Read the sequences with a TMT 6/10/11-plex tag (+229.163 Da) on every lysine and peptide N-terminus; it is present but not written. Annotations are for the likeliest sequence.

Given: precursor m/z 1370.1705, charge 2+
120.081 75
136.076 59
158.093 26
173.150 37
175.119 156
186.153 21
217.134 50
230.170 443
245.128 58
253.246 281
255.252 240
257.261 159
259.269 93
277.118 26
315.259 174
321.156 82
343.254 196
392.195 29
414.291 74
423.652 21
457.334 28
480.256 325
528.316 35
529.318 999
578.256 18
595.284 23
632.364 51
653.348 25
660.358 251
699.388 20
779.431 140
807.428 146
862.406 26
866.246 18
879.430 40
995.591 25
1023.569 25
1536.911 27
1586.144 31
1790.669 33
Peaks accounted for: 175.119 y1+, 480.256 y4+, 595.284 y5+, 879.430 y8+, 343.254 b1+, 414.291 b2+, 529.318 b3+, 660.358 b4+, 807.428 b5+, 158.093 y1-NH3+, 321.156 y2-NH3+, 392.195 y3-NH3+, 578.256 y5-NH3+, 862.406 y8-NH3+, 315.259 a1+, 632.364 a4+, 779.431 a5+, 217.134 internal-FP-CO, 245.128 internal-FP, 277.118 internal-FE, 120.081 imm. F, 136.076 imm. Y, 230.170 intact tag
Candidate: IADMFPFFEGTVFENGIDAAYR
Match confidence: good
Mods: only the fixed ones
Error: +0.4 ppm
Share of listed intensity explained: 76%
Bond coverage: 9 of 21
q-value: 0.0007
Neutral mass: 2738.326 Da
Order not fixed by the main ion series: P6-E14, N15-I17, A19-Y21

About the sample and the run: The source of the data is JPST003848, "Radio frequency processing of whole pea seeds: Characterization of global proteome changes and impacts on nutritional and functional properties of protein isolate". The sample under study is from Lathyrus oleraceus subsp. oleraceus. Experimental condition: material: seed protein isolate. Proteolysis: trypsin. The instrument in this experiment was Q Exactive.